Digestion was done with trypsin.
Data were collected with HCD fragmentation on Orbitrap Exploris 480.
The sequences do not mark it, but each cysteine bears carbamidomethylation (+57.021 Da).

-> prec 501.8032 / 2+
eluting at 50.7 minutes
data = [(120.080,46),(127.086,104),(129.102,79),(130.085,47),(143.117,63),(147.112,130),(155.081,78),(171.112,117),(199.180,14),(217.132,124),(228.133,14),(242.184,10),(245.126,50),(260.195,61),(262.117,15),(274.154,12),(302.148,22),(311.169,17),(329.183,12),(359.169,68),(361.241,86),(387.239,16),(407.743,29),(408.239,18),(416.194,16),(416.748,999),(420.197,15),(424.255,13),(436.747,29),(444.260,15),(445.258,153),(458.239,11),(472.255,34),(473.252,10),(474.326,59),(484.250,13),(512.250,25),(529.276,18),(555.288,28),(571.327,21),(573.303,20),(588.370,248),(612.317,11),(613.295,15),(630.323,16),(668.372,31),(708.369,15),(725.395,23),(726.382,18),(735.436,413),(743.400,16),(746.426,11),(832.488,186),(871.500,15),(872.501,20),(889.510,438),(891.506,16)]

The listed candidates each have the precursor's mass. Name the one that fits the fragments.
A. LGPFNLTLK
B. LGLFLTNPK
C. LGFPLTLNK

A, LGPFNLTLK.

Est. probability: 99%
Assignments: 120.080 (immonium F); 127.086 (internal-GP-CO); 129.102 (y(1)-H2O); 130.085 (y(1)-NH3); 143.117 (a(2)); 147.112 (y(1)); 155.081 (internal-GP); 171.112 (b(2)); 217.132 (internal-PF-CO); 228.133 (internal-NL); 242.184 (y(2)-H2O); 245.126 (internal-PF); 260.195 (y(2)); 262.117 (internal-FN); 302.148 (internal-GPF); 311.169 (internal-NLT-H2O); 329.183 (internal-NLT); 359.169 (internal-PFN); 361.241 (y(3)); 407.743 (y(7)-H2O 2+); 408.239 (y(7)-NH3 2+); 416.748 (y(7) 2+); 436.747 (y(8)-NH3 2+); 445.258 (y(8) 2+); 472.255 (internal-PFNL); 474.326 (y(4)); 512.250 (b(5)-NH3); 529.276 (b(5)); 573.303 (internal-PFNLT); 588.370 (y(5)); 725.395 (b(7)-H2O); 726.382 (b(7)-NH3); 735.436 (y(6)); 743.400 (b(7)); 832.488 (y(7)); 871.500 (y(8)-H2O); 889.510 (y(8))